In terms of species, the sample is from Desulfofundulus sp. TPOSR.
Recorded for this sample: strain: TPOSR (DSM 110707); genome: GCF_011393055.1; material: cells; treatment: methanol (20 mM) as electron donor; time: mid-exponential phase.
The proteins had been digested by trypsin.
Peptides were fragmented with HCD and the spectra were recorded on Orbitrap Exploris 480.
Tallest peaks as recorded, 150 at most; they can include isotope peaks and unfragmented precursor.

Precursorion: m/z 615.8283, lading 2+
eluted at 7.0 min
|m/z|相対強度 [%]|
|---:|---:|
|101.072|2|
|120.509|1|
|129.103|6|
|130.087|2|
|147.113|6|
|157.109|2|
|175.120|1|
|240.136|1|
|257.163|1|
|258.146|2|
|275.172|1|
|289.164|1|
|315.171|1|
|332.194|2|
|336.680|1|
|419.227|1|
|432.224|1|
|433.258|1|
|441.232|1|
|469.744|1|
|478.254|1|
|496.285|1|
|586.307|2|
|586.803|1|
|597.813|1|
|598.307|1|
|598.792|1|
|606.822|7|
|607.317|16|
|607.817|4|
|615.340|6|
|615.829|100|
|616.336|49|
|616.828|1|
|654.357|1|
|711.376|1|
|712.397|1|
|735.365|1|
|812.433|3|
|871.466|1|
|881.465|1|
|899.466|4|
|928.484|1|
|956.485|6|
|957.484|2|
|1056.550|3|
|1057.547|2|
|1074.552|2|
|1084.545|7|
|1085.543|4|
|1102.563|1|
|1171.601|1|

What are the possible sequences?
- RPLEASGTSGQK - 99%

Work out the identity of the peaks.
m/z 101.07: immonium Q
m/z 129.10: y1-H2O
m/z 130.09: y1-NH3
m/z 147.11: y1
m/z 257.16: y2-H2O
m/z 258.15: y2-NH3
m/z 275.17: y2
m/z 315.17: y3-NH3
m/z 332.19: y3
m/z 419.23: y4
m/z 441.23: b9-H2O(2+)
m/z 469.74: b10-H2O(2+)
m/z 496.29: b4
m/z 606.82: precursor-H2O(2+)
m/z 607.32: precursor-NH3(2+)
m/z 607.82: precursor-NH3(2+) isotope
m/z 615.83: precursor(2+)
m/z 616.34: precursor(2+) isotope
m/z 654.36: b6
m/z 711.38: b7
m/z 735.37: y8
m/z 812.43: b8
m/z 871.47: a9
m/z 881.47: b9-H2O
m/z 899.47: b9
m/z 928.48: a10
m/z 956.49: b10
m/z 957.48: b10 isotope
m/z 1056.55: y11-H2O
m/z 1057.55: y11-H2O isotope
m/z 1074.55: y11
m/z 1084.55: b11
m/z 1085.54: b11 isotope

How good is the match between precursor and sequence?
theoretical_mz=615.8255; error=+4.6 ppm.

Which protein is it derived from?
Alpha-glucan family phosphorylase (glgP, A0A6N7IS34, Desulfofundulus thermobenzoicus), residues 592 to 603 (not unique: other genes encoding it, 1).

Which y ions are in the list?
y1, y2, y3, y4, y8 and y11.

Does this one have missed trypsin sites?
No site was missed.